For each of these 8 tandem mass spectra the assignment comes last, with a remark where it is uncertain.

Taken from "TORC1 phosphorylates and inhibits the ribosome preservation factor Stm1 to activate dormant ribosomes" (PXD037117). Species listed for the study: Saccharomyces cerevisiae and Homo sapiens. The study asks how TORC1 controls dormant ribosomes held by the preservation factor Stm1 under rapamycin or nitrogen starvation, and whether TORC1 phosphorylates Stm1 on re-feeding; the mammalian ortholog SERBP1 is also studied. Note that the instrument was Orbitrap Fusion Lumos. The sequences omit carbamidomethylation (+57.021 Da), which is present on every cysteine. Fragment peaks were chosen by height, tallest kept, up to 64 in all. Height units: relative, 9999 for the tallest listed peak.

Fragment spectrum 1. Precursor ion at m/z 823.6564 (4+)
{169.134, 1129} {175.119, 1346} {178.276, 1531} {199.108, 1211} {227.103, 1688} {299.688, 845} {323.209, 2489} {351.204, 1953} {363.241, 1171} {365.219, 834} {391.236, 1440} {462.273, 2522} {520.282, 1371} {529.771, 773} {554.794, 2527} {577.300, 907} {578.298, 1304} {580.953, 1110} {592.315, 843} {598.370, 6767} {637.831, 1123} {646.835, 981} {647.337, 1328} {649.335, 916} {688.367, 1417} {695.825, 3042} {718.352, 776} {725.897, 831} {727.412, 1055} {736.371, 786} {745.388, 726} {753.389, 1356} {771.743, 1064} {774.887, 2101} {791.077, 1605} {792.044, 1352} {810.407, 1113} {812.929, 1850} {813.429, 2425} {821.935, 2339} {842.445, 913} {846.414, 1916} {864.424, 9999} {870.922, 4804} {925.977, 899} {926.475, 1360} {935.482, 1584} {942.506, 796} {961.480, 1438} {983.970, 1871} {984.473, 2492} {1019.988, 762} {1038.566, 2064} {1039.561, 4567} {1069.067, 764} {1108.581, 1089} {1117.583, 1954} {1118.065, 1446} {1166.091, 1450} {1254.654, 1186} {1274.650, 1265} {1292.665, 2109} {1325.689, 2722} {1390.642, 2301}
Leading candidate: KYGGSVGSQPPPVAPEPGPVPSS(+79.97)PSQEPPTKR
Estimated confidence: 98%
Modified residues: phosphorylation on S23
Monoisotopic mass: 3290.5973 Da
Intensity explained: 68%
Order not fixed by the main ion series: K1-V6, P15-E16, P17-V20, P21-S23, S25-Q26, P28-K31
Matched peaks: 864.424 [b9], 598.370 [y5], 870.922 [y16^2], 1039.561 [y9], 695.825 [y12^2], 1325.689 [b14], 554.794 [y10-H3PO4^2], 462.273 [internal PPPVA], 984.473 [y18^2 isotope], 821.935 [y16-H3PO4^2], 1390.642 [y12], 1292.665 [y12-H3PO4], 351.204 [internal PGPV], 846.414 [b9-H2O], 983.970 [y18^2], 227.103 [internal PE], 1166.091 [y22^2], 391.236 [internal PPPV], 961.480 [b10], 520.282 [y9^2], 175.119 [y1], 647.337 [y12-H3PO4^2 isotope], 578.298 [b12^2], 199.108 [internal PT], 1254.654 [b13], 580.953 [y16^3], 1108.581 [y10-H3PO4], 727.412 [y6], 646.835 [y12-H3PO4^2], 649.335 [b7], 577.300 [internal PEPGPV], 299.688 [y5^2], 592.315 [b6], 365.219 [internal PPVA], 942.506 [y8], 736.371 [b8], 718.352 [b8-H2O], 529.771 [b11^2]

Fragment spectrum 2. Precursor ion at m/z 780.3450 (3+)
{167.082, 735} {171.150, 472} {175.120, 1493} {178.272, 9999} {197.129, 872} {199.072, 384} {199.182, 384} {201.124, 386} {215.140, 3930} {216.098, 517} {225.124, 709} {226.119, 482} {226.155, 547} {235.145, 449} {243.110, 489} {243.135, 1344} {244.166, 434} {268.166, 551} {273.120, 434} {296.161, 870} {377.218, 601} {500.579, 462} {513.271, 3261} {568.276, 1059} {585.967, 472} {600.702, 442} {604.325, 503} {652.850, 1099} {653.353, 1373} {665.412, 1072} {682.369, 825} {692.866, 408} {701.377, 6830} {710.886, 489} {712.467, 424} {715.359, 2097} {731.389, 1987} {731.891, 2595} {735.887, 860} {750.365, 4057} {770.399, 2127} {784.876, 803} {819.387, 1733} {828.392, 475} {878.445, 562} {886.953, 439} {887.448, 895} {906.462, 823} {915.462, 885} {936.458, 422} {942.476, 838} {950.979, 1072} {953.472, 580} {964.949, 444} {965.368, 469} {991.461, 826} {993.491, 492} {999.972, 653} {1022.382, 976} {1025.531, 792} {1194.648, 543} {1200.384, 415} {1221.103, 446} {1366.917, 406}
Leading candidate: no reliable match

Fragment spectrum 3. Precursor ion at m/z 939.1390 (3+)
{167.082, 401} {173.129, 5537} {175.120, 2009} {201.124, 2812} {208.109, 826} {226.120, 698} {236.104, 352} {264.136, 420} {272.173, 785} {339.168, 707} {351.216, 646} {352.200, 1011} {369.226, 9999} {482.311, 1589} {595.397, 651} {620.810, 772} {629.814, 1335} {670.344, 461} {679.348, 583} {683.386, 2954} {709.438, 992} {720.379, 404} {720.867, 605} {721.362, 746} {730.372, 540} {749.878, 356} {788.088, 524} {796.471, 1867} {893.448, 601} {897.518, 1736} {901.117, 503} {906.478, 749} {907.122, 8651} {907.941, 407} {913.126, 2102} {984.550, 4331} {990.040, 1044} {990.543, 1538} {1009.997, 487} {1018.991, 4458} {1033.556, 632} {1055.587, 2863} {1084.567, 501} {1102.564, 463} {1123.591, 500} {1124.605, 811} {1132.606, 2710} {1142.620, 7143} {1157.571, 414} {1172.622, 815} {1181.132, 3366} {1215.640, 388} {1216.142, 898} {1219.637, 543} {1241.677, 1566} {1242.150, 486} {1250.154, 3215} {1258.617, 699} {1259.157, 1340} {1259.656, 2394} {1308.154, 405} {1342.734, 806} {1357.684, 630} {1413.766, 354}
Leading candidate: TVSS(+79.97)PPTSPRPGSAATVSASTSNIIPPR
Estimated confidence: 85%
Next best: TVS(+79.97)SPPTSPRPGSAATVSASTSNIIPPR (confidence 15%)
Modified residues: phosphorylation on S4
Monoisotopic mass: 2814.3913 Da
Intensity explained: 63%
Order not fixed by the main ion series: S3-S4, P6-T7, P9-A14, T16-V17
Matched peaks for the first candidate: 369.226 [y3], 1142.620 [y11], 173.129 [a2], 984.550 [y9], 1181.132 [y24^2], 1055.587 [y10], 201.124 [b2], 1132.606 [y23^2], 1259.656 [y26-H3PO4^2 isotope], 175.120 [y1], 796.471 [y7], 897.518 [y8], 482.311 [y4], 990.543 [y20^2 isotope], 1259.157 [y26-H3PO4^2], 990.040 [y20^2], 352.200 [y3-NH3], 709.438 [y6], 1216.142 [y25-H3PO4^2 isotope], 1172.622 [y24-NH3^2], 1124.605 [y11-H2O], 1342.734 [y13], 272.173 [y2], 906.478 [prec-H3PO4^3], 595.397 [y5], 351.216 [y3-H2O], 1033.556 [y21^2], 1357.684 [y27^2], 1123.591 [y23-H2O^2], 1308.154 [y26^2], 1215.640 [y25-H3PO4^2], 1413.766 [y14]

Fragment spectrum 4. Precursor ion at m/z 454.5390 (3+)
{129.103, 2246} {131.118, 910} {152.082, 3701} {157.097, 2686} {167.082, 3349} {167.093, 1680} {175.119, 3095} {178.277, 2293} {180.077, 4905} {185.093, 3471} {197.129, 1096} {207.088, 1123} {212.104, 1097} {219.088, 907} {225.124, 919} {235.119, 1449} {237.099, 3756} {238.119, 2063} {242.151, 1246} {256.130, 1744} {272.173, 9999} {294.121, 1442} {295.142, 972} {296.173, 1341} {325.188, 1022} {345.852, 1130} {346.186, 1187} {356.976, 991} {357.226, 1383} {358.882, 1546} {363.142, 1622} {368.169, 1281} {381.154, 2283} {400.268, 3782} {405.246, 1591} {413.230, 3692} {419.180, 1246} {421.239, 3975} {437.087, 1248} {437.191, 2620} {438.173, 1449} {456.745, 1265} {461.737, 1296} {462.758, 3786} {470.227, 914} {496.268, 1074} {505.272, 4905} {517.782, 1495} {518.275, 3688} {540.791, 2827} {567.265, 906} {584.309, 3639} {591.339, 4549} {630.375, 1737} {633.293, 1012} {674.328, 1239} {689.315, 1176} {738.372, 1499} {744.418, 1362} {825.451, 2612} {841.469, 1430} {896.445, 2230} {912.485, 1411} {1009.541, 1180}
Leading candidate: no peptide assigned

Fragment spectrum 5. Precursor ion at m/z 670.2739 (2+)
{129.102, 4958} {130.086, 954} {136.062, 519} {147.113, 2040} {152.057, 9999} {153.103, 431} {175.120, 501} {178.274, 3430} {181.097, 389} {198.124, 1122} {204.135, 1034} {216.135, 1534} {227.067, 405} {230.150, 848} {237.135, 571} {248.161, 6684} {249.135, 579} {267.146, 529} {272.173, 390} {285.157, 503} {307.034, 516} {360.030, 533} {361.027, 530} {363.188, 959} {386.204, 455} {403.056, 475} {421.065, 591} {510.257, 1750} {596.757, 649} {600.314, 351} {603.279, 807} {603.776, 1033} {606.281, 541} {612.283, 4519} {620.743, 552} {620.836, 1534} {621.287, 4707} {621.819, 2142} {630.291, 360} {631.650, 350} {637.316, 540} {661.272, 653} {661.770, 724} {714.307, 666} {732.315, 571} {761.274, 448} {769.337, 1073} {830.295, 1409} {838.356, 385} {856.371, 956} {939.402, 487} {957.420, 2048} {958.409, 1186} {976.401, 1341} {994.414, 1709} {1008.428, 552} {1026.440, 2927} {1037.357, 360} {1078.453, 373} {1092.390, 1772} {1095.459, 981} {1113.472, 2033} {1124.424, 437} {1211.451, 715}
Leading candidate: KSS(+79.97)TSGSDFDTK
Estimated confidence: 80%
Next best: KSST(+79.97)SGSDFDTK (confidence 15%)
Matched peaks for the first candidate: 248.161 [y2], 129.102 [y1-H2O], 621.287 [prec-H3PO4^2], 1026.440 [y10-H3PO4], 957.420 [y9], 147.113 [y1], 1113.472 [y11-H3PO4], 1092.390 [b10], 510.257 [y4], 994.414 [b10-H3PO4], 216.135 [b2], 830.295 [b8], 958.409 [y9 isotope], 198.124 [b2-H2O], 769.337 [y7], 1095.459 [b11-H3PO4], 363.188 [y3], 856.371 [y8], 130.086 [y1-NH3], 230.150 [y2-H2O], 661.770 [prec-H2O^2 isotope], 1211.451 [y11], 661.272 [prec-H2O^2], 732.315 [b8-H3PO4], 285.157 [b3-H3PO4], 939.402 [y9-H2O], 386.204 [b4-H3PO4], 1124.424 [y10], 838.356 [y8-H2O]

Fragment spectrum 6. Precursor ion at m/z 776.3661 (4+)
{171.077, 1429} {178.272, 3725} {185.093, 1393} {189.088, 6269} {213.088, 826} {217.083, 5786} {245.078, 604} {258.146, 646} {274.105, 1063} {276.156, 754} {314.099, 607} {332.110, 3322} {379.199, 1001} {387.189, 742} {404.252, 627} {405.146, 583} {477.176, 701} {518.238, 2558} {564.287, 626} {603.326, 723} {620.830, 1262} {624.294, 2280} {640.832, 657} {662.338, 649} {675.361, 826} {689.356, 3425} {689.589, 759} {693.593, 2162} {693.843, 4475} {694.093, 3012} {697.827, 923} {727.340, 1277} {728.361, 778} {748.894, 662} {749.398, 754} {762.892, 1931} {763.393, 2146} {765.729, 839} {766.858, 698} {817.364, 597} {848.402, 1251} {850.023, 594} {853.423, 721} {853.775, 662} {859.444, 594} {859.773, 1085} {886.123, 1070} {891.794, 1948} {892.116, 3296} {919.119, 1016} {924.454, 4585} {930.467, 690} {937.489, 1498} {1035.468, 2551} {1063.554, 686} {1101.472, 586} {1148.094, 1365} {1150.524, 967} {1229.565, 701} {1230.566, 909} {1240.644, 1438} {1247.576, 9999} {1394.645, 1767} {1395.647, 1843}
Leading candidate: unknown

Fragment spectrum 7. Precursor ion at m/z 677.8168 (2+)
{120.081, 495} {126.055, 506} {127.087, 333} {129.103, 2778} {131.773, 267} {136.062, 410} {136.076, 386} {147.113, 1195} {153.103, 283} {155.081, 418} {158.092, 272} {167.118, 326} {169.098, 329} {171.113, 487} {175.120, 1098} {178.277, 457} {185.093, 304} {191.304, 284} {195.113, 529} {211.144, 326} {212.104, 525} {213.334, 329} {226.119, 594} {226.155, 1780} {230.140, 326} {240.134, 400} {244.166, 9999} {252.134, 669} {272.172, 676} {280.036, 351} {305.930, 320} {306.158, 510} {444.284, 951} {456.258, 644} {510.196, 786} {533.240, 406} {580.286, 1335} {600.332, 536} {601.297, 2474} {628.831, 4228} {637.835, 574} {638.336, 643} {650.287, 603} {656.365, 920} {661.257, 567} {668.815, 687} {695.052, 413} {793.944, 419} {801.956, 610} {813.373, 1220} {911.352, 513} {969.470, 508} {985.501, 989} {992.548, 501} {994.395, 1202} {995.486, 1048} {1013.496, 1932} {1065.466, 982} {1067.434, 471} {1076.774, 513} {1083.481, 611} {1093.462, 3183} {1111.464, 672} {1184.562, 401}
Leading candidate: none found

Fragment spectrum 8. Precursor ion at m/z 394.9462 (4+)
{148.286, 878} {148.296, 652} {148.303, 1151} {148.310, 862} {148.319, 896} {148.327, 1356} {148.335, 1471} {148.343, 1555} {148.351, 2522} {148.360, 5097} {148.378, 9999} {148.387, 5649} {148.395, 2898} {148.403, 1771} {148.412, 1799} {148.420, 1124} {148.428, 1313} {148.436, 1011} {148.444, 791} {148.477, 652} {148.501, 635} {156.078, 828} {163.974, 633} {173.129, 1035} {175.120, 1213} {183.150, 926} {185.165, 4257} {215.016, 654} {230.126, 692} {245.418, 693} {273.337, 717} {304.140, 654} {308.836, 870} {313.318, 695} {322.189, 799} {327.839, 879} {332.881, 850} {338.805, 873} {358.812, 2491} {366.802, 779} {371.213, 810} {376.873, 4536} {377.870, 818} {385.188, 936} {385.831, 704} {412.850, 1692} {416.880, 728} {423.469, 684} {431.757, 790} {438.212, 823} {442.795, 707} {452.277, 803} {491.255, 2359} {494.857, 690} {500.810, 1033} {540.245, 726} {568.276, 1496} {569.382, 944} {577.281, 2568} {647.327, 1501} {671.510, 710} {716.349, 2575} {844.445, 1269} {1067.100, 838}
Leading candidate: LVIGDHKS(+79.97)TSHFR
Estimated confidence: 85%
Next best: LVIGDHKSTS(+79.97)HFR (confidence 10%)
Modified residues: phosphorylation on S8
Monoisotopic mass: 1575.7559 Da
Intensity explained: 19%
Order not fixed by the main ion series: L1-D5, H6-S8, T9-S10
Matched peaks for the first candidate: 185.165 [a2], 716.349 [y6-H3PO4], 577.281 [y10-H3PO4^2], 491.255 [y8-H3PO4^2], 647.327 [y5], 844.445 [y7-H3PO4], 175.120 [y1], 322.189 [y2], 540.245 [y8^2], 230.126 [y3^2]